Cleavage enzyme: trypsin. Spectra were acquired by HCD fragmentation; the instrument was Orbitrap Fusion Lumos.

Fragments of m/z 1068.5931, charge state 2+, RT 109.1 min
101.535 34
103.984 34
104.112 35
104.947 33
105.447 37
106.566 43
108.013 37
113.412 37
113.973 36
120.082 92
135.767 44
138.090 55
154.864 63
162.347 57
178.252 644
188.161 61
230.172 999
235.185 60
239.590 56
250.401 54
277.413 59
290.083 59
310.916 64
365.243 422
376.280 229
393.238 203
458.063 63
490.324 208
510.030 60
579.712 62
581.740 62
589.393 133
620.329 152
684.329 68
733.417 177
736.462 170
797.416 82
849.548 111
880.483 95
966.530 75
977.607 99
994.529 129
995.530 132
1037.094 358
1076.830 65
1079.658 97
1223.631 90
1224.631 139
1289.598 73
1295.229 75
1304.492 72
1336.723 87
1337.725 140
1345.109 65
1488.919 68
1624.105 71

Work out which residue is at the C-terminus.
Lysine, i.e. K.

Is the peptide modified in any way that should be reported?
Yes, this peptide has a TMT 6/10/11-plex tag on the N-terminus, oxidation on M2 and a TMT 6/10/11-plex tag on K15.

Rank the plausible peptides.
* (+229.16)-YM(+15.99)GSLFNTGAIFVNK(+229.16) | 99%

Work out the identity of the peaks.
120.082	immonium F
230.172	whole tag
365.243	a1
376.280	y1
393.238	b1
490.324	y2
589.393	y3
620.329	b4-CH4SO
684.329	b4
733.417	b5-CH4SO
736.462	y4
797.416	b5
849.548	y5
880.483	b6-CH4SO
977.607	y7
994.529	b7-CH4SO
995.530	b7-CH4SO M+1
1223.631	b10-CH4SO
1336.723	b11-CH4SO
1337.725	b11-CH4SO M+1

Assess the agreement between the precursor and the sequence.
Error +10.6 ppm vs. calculated m/z 1068.5818.

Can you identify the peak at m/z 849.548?
The ion observed at m/z 849.548 is y5. It represents the last 5 residues (IFVNK), charge 1+.